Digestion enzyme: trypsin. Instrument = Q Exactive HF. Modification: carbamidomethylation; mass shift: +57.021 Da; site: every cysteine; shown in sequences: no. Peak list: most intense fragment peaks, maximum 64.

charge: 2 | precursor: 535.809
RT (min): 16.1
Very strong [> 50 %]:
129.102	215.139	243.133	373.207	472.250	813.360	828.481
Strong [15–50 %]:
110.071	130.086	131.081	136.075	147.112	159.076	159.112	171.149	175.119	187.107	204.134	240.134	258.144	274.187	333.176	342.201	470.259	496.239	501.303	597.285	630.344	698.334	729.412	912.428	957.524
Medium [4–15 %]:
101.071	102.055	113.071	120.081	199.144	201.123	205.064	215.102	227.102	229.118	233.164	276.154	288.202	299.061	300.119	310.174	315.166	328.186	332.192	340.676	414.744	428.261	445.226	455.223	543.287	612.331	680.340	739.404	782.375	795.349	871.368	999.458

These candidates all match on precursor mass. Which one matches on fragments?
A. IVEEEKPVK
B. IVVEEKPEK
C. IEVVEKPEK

Pick C, IEVVEKPEK.

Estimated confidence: very high
What each peak is: b2 243.133; a2 215.139; y1-18 129.102; y7 828.481; y3 373.207; y6 729.412; y1 147.112; y8 957.524; y5 630.344; y2-18 258.144; y4 501.303; y1-17 130.086; b3 342.201; y8-18^2 470.259; y7^2 414.744; y2 276.154; E immonium 102.055; internal EVV 328.186; internal EVV-18 310.174; y5-18 612.331
Likely co-fragmented peptide: ASVDTTYEGK [z=2] - b2 159.076; y2 204.134; y3 333.176; y4 496.239; y5 597.285; y6 698.334; y7 813.360; y8 912.428; y9 999.458